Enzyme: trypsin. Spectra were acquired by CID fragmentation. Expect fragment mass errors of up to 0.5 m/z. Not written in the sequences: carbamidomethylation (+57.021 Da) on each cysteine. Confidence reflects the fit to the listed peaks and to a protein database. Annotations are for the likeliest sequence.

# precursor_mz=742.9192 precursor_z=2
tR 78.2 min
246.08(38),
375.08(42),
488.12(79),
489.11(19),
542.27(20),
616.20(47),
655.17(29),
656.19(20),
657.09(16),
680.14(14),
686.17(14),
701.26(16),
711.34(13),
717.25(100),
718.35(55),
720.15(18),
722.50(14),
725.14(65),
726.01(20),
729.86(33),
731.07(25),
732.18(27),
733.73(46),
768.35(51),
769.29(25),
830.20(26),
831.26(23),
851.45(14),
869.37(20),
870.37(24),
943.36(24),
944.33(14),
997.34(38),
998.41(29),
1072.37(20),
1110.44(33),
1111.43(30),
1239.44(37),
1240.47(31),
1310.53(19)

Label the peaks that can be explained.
{"246.08": "y2", "375.08": "y3", "488.12": "y4", "489.11": "y4 isotope", "542.27": "b5", "616.20": "y5", "655.17": "b6", "717.25": "y6", "718.35": "y6 isotope", "733.73": "prec-H2O++", "768.35": "b7", "769.29": "b7 isotope", "830.20": "y7", "869.37": "b8", "943.36": "y8", "944.33": "y8 isotope", "997.34": "b9", "998.41": "b9 isotope", "1072.37": "y9", "1110.44": "b10", "1239.44": "b11", "1240.47": "b11 isotope", "1310.53": "b12"}

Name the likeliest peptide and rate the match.
AEIVELITQLEAR
Estimated probability: 99%
Lower-ranked matches: none